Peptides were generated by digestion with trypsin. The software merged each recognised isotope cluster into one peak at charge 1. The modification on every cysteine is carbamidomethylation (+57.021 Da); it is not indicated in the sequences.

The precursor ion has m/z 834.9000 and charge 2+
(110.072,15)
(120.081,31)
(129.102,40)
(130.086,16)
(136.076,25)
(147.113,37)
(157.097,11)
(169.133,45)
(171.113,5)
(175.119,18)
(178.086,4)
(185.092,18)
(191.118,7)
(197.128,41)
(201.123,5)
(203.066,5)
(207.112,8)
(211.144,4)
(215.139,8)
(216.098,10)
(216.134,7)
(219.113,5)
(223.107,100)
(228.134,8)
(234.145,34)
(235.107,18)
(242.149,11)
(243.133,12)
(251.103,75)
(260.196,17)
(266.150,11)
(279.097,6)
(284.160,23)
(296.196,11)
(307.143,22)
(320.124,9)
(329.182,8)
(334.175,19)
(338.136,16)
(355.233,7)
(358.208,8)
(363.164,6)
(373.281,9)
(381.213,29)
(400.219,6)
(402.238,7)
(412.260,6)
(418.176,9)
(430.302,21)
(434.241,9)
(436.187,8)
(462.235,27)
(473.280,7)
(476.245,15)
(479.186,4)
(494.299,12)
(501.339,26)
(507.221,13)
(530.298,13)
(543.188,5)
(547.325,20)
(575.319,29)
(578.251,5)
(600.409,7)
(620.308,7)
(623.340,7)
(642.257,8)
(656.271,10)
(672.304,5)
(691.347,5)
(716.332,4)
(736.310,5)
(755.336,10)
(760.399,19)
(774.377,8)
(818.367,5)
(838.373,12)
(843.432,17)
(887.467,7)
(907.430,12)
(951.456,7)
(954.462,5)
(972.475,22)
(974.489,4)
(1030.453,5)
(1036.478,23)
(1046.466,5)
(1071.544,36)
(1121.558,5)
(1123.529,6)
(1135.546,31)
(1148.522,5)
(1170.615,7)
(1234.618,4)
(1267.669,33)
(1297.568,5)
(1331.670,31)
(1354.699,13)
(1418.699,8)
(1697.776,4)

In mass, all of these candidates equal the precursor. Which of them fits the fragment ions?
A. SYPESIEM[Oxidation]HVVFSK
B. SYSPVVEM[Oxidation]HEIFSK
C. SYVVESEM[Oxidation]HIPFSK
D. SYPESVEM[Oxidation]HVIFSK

The peptide is SYSPVVEM[Oxidation]HEIFSK (B). b and y ions matched to peaks: 5 for A, 15 for B, 5 for C and 6 for D.

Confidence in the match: very high, 99%
Interpreted peaks: 110.072: immonium H | 120.081: immonium F | 129.102: y1-H2O | 130.086: y1-NH3 | 136.076: immonium Y | 147.113: y1 | 216.134: y2-H2O | 223.107: a2 | 234.145: y2 | 251.103: b2 | 266.150: int SPV-H2O | 284.160: int SPV | 296.196: int PVV | 320.124: b3-H2O | 338.136: b3 | 381.213: y3 | 494.299: y4 | 543.188: int EM[Oxidation]HE | 623.340: y5 | 760.399: y6 | 843.432: y7-CH4SO | 907.430: y7 | 972.475: y8-CH4SO | 1036.478: y8 | 1046.466: b9 | 1071.544: y9-CH4SO | 1135.546: y9 | 1170.615: y10-CH4SO | 1234.618: y10 | 1267.669: y11-CH4SO | 1331.670: y11 | 1354.699: y12-CH4SO | 1418.699: y12